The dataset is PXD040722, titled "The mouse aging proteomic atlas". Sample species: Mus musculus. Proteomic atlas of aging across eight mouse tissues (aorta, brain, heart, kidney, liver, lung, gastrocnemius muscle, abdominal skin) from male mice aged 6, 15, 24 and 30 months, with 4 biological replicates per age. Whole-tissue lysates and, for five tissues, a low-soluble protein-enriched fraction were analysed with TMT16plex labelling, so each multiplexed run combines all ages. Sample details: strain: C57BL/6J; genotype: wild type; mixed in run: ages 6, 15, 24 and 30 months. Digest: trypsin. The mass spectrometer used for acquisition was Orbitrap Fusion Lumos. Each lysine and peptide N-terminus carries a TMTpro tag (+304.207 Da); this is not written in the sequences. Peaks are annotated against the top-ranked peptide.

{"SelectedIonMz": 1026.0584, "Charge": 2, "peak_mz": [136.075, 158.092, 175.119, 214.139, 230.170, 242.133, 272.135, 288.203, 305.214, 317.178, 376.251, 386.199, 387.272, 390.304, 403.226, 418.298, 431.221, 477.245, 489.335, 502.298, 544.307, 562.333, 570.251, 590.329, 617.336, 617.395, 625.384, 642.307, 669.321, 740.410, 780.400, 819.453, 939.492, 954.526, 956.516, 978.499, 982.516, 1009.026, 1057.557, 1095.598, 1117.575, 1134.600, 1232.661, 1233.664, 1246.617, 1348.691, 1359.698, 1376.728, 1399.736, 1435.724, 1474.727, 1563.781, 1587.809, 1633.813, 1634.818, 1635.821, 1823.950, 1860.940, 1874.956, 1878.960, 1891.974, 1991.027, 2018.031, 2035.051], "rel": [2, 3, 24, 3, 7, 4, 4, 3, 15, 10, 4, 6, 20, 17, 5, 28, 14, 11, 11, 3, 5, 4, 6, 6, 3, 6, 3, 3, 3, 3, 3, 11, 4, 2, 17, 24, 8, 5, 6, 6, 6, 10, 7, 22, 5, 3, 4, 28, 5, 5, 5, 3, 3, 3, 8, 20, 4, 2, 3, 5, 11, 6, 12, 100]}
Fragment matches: 175.119: y1; 288.203: y2; 387.272: y3; 502.298: y4; 956.516: y8; 1232.661: y10; 1633.813: y14; 418.298: b1; 489.335: b2; 617.395: b3; 819.453: b5; 982.516: b6; 1095.598: b7; 158.092: y1-NH3; 740.410: y6-H2O; 939.492: y8-NH3; 390.304: a1; 954.526: a6; 570.251: int PTQQD; 669.321: int PTQQDV; 136.075: imm. Y; 305.214: cleaved tag
Match: IAQSDYIPTQQDVLR (confidence 0.99)
Calculated mass: 2050.1020 Da
Precursor mass error: +0.1 ppm
Share of listed intensity explained: 34%
Bonds covered: 10 of 14
Protein: Guanine nucleotide-binding protein G(i) subunit alpha-2 (Gnai2, P08752)
Taxon: Mus musculus
Observed mass: 2050.102 Da